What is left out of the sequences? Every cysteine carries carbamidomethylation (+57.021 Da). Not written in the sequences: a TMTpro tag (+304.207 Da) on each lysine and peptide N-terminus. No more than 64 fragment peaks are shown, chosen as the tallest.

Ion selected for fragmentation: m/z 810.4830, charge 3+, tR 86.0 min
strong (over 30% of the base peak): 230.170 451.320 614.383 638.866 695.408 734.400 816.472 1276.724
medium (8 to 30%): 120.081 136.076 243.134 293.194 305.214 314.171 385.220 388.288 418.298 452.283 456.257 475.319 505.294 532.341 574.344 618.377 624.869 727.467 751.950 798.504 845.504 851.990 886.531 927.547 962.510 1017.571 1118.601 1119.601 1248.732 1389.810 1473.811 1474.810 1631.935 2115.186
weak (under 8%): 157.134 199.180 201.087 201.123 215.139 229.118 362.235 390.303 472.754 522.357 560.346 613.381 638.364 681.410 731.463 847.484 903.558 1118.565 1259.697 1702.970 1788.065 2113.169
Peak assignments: y1 = 451.32, y2 = 614.38, y3 = 727.47, y4 = 798.50, y5 = 927.55, b1 = 418.30, b5 = 903.56, b5++ = 452.28, b7++ = 574.34, b8 = 1276.72, b8++ = 638.87, b9 = 1389.81, b9++ = 695.41, b10++ = 751.95, b11 = 1631.94, b11++ = 816.47, b12 = 1702.97, b12++ = 851.99, b5-NH3 = 886.53, b6-NH3 = 1017.57, b8-NH3 = 1259.70, a1 = 390.30, a8 = 1248.73, int EA = 201.09, int VE-CO = 201.12, int LE-CO = 215.14, int VE = 229.12, int LE = 243.13, int IEA = 314.17, int RVE = 385.22, Y immonium = 136.08, cleaved tag = 305.21
Candidate: ITRVEMLEIIEAIYK
Reliability: 99%
Mods: only the fixed ones; Matched intensity: 68%; Bond coverage: 10 of 14; From protein: Visinin-like protein 1 (Vsnl1, P62762); Position in protein: 116-130; Protein's organism: Rattus norvegicus

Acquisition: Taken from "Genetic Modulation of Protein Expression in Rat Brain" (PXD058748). The specimen is from Rattus norvegicus. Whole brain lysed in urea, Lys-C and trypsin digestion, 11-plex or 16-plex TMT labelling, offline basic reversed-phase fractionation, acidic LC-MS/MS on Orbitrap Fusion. Conditions of this sample: material: whole brain. Proteolysis was carried out with trypsin. The instrument was Orbitrap Fusion, and the fragmentation method was HCD.